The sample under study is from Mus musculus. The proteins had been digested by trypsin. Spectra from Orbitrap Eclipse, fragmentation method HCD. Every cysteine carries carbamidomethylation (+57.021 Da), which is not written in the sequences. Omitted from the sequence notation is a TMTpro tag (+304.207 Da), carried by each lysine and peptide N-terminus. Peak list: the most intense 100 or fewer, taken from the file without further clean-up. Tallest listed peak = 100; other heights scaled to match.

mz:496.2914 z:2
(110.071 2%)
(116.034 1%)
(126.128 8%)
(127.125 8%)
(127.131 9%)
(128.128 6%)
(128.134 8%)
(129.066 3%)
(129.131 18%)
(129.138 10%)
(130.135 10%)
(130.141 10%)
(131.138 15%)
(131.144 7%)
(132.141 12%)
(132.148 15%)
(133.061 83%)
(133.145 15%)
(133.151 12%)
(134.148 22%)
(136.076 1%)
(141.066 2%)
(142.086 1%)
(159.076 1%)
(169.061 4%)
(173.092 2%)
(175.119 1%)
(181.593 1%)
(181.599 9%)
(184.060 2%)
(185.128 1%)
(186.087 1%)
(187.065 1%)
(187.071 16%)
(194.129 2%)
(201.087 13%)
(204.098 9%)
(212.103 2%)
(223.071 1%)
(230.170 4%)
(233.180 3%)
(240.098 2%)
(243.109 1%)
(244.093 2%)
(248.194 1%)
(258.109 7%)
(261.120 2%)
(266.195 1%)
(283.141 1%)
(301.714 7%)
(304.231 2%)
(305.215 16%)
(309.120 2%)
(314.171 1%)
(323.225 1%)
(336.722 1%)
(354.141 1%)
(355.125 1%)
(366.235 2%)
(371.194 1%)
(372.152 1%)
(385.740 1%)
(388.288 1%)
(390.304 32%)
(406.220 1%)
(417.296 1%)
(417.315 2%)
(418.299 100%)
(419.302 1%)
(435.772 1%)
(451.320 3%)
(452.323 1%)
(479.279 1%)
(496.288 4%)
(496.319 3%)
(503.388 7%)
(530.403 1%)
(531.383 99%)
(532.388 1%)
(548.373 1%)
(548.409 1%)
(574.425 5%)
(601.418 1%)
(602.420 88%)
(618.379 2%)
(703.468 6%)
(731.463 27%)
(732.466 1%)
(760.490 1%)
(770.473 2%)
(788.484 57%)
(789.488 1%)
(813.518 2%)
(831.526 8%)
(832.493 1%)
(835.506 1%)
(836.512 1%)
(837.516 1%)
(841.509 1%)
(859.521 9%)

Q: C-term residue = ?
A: N, asparagine.

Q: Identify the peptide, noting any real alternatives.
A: IIAEGAN [confident, 99%]

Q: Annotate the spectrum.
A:
mz,ion
116.034,y1-NH3
126.128,tag reporter
127.125,tag reporter
127.131,tag reporter
128.128,tag reporter
128.134,tag reporter
129.066,internal GA
129.131,tag reporter
129.138,tag reporter
130.135,tag reporter
130.141,tag reporter
131.138,tag reporter
131.144,tag reporter
132.141,tag reporter
132.148,tag reporter
133.145,tag reporter
133.151,tag reporter
134.148,tag reporter
173.092,internal AE-CO
185.128,internal IA
186.087,y2-H2O
187.071,y2-NH3
201.087,internal AE
204.098,y2
240.098,internal AEG-H2O
243.109,y3-H2O
244.093,y3-NH3
258.109,internal AEG
261.120,y3
305.215,cleaved tag
314.171,internal IAE
371.194,internal IAEG
372.152,y4-H2O
390.304,a1
418.299,b1
419.302,b1 isotope
496.288,precursor^2
503.388,a2
531.383,b2
532.388,b2 isotope
574.425,a3
602.420,b3
703.468,a4
731.463,b4
732.466,b4 isotope
760.490,a5
770.473,b5-H2O
788.484,b5
789.488,b5 isotope
831.526,a6
841.509,b6-H2O
859.521,b6

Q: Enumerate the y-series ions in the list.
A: y2 and y3.